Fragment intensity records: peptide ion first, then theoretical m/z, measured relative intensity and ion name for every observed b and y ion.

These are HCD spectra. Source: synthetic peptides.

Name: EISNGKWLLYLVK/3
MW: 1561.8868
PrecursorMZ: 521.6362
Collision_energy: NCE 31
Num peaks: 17
147.113 180 y1
243.134 80 b2
246.181 250 y2
261.668 30 y4^2
318.210 50 y5^2
359.265 210 y3
374.752 20 y6^2
521.290 20 b9^2
522.329 779 y4
560.350 20 y9^2
617.371 30 y10^2
635.413 999 y5
660.887 120 y11^2
748.497 430 y6
815.405 20 b7
928.489 30 b8
934.576 280 y7

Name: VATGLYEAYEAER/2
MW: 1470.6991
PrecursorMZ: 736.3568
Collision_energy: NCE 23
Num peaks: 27
171.113 150 b2
175.119 50 y1
272.160 190 b3
304.162 50 y2
329.182 60 b4
375.199 100 y3
442.266 290 b5
504.241 150 y4
515.727 30 y8^2
572.269 30 y9^2
600.780 20 y10^2
605.329 140 b6
651.304 619 y11^2
667.305 300 y5
686.823 100 y12^2
734.372 90 b7
738.342 410 y6
805.409 80 b8
867.384 579 y7
968.472 40 b9
1030.448 999 y8
1097.515 30 b10
1143.532 130 y9
1168.552 20 b11
1200.553 250 y10
1301.601 180 y11
1372.638 30 y12

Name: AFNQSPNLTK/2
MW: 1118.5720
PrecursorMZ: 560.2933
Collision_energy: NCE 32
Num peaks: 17
147.113 150 y1
219.113 420 b2
248.160 270 y2
286.674 20 y5^2
333.156 120 b3
361.245 120 y3
394.219 10 y7^2
451.241 20 y8^2
461.214 40 b4
475.287 80 y4
524.775 10 y9^2
548.246 20 b5
572.340 919 y5
659.372 999 y6
787.431 280 y7
901.474 799 y8
973.474 10 b9

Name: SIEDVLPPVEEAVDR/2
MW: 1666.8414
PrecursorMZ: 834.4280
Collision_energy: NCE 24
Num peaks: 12
201.123 30 b2
330.166 20 b3
445.193 80 b4
506.259 140 y9^2
544.261 210 b5
612.335 20 y11^2
657.345 150 b6
914.458 40 y8
1011.511 999 y9
1124.595 190 y10
1223.663 20 y11
1338.690 20 y12

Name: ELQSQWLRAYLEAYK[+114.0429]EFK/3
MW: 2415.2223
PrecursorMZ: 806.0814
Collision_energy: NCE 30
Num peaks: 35
147.113 80 y1
243.134 150 b2
294.181 170 y2
371.193 80 b3
414.716 30 y5^2
423.224 90 y3
450.235 50 y6^2
458.225 30 b4
514.756 20 y7^2
521.277 50 b8^2
556.796 90 b9^2
571.298 50 y8^2
586.283 20 b5
638.328 30 b10^2
665.362 190 y4
694.870 30 b11^2
759.391 30 b12^2
766.399 280 y11^2
772.362 30 b6
822.941 240 y12^2
828.425 250 y5
899.462 340 y6
915.981 490 y13^2
980.010 250 y14^2
1023.526 999 y15^2
1028.505 360 y7
1041.548 20 b8
1087.555 490 y16^2
1112.585 60 b9
1141.589 180 y8
1144.097 30 y17^2
1275.648 60 b10
1304.652 40 y9
1375.689 20 y10
1388.732 20 b11

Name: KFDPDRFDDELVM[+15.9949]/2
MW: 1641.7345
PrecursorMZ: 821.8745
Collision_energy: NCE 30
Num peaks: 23
166.053 999 y1
265.122 659 y2
276.171 80 b2
378.206 60 y3
391.198 619 b3
507.248 10 y4
511.241 20 b8^2
568.754 150 b9^2
603.277 60 b5
633.275 450 b10^2
689.817 809 b11^2
739.352 539 b12^2
759.378 30 b6
906.447 20 b7
1021.474 100 b8
1040.472 40 y8
1136.501 160 b9
1155.499 10 y9
1252.551 250 y10
1265.543 220 b10
1367.578 50 y11
1378.627 220 b11
1477.696 80 b12

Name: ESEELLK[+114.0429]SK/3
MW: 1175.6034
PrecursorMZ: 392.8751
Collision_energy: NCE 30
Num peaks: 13
147.113 140 y1
217.082 110 b2
234.145 529 y2
238.645 30 y3^2
295.187 60 y4^2
346.124 120 b3
351.729 10 y5^2
475.167 100 b4
476.283 999 y3
588.251 20 b5
589.367 370 y4
702.451 70 y5
831.493 30 y6

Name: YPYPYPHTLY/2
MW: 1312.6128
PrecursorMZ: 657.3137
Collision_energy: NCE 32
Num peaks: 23
182.081 80 y1
261.123 999 b2
295.165 70 y2
396.213 20 y3
424.187 210 b3
445.724 190 y7^2
459.711 210 b7^2
510.235 190 b8^2
521.239 80 b4
527.256 50 y8^2
533.272 110 y4
566.777 30 b9^2
575.782 60 y9^2
630.325 689 y5
684.303 70 b5
781.356 70 b6
793.388 90 y6
890.441 519 y7
918.414 60 b7
1019.462 20 b8
1053.504 200 y8
1132.546 20 b9
1150.557 40 y9